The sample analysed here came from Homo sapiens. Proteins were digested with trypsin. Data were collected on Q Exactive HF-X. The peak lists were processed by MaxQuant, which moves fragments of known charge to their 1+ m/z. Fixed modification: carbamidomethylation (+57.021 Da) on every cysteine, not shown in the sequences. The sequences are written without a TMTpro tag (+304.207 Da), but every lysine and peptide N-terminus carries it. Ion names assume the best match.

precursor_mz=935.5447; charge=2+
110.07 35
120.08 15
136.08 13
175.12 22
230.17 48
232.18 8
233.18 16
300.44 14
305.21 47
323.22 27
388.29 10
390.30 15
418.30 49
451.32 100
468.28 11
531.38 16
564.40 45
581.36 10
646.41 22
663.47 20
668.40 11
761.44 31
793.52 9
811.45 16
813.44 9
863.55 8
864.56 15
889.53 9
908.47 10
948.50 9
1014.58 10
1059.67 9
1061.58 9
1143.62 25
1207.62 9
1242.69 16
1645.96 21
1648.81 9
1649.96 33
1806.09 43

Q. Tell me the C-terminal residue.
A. K (lysine).

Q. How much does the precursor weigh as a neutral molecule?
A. 1869.075 Da, calculated as (m/z − 1.00728) × 2.

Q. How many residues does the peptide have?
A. The peptide has 11 residues.

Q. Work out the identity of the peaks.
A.
| m/z | ion |
|---|---|
| 451.32 | y1 |
| 418.30 | b1 |
| 305.21 | cleaved tag |
| 564.40 | y2 |
| 761.44 | b4 |
| 1143.62 | b8-CH4SO |
| 646.41 | b3 |
| 663.47 | y3 |
| 531.38 | b2 |
| 1242.69 | b9-CH4SO |
| 390.30 | a1 |
| 1014.58 | b7-CH4SO |
| 908.47 | b5 |
| 1207.62 | b8 |
| 863.55 | y5 |

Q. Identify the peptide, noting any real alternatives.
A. LIDDM[Oxidation]VAQ[Deamidated]VLK (0.98)